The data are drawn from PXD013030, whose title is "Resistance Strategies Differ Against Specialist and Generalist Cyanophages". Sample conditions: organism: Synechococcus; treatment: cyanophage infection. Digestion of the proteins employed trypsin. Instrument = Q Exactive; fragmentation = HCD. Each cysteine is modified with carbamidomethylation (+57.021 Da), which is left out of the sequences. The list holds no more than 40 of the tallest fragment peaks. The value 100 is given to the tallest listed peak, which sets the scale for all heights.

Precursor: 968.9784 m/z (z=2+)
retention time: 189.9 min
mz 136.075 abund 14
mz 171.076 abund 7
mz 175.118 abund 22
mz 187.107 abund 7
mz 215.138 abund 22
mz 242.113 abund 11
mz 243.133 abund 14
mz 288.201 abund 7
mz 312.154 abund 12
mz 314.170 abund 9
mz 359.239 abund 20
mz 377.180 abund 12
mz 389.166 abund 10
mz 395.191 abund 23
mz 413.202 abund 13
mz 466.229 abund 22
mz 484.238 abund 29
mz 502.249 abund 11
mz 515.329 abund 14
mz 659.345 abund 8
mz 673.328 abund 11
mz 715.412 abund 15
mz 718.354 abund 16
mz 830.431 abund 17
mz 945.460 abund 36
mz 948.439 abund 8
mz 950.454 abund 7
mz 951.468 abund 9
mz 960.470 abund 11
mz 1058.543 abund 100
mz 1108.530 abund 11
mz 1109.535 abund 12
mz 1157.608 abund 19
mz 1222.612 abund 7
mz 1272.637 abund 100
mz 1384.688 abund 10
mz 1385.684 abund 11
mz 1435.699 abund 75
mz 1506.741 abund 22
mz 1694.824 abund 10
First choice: EISTAYN(deam)VLDDEAGVALR
Estimated confidence: 0.99
Chemical formula: C83H133N21O32 | Monoisotopic mass: 1935.9426 Da | Error: -0.2 ppm | Bond coverage: 13 of 17 | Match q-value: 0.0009 | Residues the ladder does not order: E1-I2, S3-T4, E12-A13, G14-V15
Fragment matches:
136.075: immonium Y
175.118: y_1
215.138: a_2
243.133: b_2
288.201: y_2
312.154: b_3-H2O
359.239: y_3
413.202: b_4-H2O
484.238: b_5-H2O
502.249: b_5
515.329: y_5
715.412: y_7
718.354: y_13++
830.431: y_8
945.460: y_9
960.470: precursor-NH3++
1058.543: y_10
1157.608: y_11
1272.637: y_12
1435.699: y_13
1506.741: y_14
1694.824: y_16